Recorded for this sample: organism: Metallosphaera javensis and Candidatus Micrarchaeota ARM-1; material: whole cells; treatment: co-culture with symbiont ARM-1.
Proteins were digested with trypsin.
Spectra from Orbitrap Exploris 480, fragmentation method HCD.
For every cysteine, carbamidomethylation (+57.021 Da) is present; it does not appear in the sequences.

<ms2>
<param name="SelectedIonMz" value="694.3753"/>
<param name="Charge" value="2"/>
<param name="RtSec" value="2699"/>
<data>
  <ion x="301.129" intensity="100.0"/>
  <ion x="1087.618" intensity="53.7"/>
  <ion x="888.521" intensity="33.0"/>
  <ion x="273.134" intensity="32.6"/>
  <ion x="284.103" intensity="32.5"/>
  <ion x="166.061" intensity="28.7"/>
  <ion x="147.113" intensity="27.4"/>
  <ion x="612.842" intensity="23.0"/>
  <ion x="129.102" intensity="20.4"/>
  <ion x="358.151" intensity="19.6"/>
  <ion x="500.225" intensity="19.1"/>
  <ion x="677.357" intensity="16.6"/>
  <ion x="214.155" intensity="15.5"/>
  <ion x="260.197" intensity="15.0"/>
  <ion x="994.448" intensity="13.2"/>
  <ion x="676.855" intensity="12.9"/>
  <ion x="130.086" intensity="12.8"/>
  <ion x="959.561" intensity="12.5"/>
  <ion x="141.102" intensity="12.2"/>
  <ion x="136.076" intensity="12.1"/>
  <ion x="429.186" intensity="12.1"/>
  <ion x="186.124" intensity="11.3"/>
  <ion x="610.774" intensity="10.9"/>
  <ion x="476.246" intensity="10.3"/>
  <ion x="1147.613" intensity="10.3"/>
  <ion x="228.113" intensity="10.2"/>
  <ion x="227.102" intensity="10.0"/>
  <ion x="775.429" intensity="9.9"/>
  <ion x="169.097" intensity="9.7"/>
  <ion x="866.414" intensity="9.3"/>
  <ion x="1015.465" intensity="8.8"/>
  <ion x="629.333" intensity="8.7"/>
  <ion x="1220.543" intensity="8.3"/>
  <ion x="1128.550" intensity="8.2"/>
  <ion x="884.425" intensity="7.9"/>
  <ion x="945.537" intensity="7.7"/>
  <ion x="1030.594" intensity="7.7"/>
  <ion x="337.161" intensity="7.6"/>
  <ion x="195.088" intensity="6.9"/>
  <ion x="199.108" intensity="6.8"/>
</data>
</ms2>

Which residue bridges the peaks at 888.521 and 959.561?
That is a gap of 71.040, so it matches alanine (A) (residue mass 71.037).

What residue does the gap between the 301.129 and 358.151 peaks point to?
The distance between the peaks is 57.022, which fits the residue mass of glycine (G), 57.021.

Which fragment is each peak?
y(1)-H2O = 129.102; y(1)-NH3 = 130.086; imm Y = 136.076; internal-AP-CO = 141.102; y(1) = 147.113; internal-AP = 169.097; internal-HG = 195.088; y(2) = 260.197; a(2) = 273.134; b(2) = 301.129; internal-HGAA = 337.161; b(3) = 358.151; b(4) = 429.186; b(5) = 500.225; y(12)++ = 612.842; internal-PSLSML = 629.333; b(9)-H2O = 866.414; b(9) = 884.425; y(8) = 888.521; y(9) = 959.561; b(10) = 1015.465; y(10) = 1030.594; y(11) = 1087.618; b(11) = 1128.550

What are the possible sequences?
YHGAAPSLSMLIK - 99%